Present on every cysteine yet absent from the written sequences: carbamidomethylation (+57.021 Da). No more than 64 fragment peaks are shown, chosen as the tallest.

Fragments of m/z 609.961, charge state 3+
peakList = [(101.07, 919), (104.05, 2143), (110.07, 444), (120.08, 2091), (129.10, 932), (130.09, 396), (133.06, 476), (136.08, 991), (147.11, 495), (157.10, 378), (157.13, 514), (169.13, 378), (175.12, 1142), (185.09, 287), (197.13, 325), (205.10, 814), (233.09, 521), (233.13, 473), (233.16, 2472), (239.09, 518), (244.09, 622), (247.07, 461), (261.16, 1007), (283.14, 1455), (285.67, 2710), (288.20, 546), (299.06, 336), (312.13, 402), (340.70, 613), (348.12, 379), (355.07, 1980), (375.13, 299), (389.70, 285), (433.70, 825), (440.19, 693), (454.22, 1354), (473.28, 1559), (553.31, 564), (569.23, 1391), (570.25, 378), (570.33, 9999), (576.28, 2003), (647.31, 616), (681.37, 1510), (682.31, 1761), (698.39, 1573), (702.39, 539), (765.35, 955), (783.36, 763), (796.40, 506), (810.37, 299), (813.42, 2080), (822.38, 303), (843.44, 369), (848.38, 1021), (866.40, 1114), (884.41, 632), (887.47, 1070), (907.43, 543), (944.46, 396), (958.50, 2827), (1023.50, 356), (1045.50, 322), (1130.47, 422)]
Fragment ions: 175.12 y1 +R, 288.20 y2 +L, 473.28 y4 +GQ, 570.33 y5 +P, 285.67 y5++, 698.39 y6 +Q, 813.42 y7 +D, 944.46 y8 +M, 1045.50 y9 +T, 312.13 b3 +SSH, 440.19 b4 +Q, 569.23 b5 +E, 682.31 b6 +L, 783.36 b7 +T, 884.41 b8 +T, 1130.47 b10 +MD, 553.31 y5-NH3, 681.37 y6-NH3, 796.40 y7-NH3, 765.35 b7-H2O, 866.40 b8-H2O, 433.70 b8-H2O++, 205.10 internal-TM-CO, 233.09 internal-TM, 244.09 internal-DQ, 247.07 internal-MD, 283.14 internal-QPG, 348.12 internal-TMD, 375.13 internal-MDQ, 101.07 imm(Q), 104.05 imm(M), 110.07 imm(H)
Call: SSHQELTTMDQPGQLR
Confidence: 99%
Molecular formula: C74H122N24O28S; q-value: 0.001; Cleavage: one end was not made by the enzyme; Order not shown by the fragments: S1-H3, G13-Q14

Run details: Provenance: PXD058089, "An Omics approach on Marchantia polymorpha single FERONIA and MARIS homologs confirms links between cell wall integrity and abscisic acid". The specimen is from Marchantia polymorpha. Conditions of this sample: run type: fraction series; material: thallus with rhizoids; pooled conditions: Tak-1, Tak-2, Mpfer-1, Mpmri-1; extract: strong cation exchange fractionation; fraction: SCX fraction 8. Protease: trypsin. Fragmentation was carried out by HCD, with Q Exactive Plus as the instrument.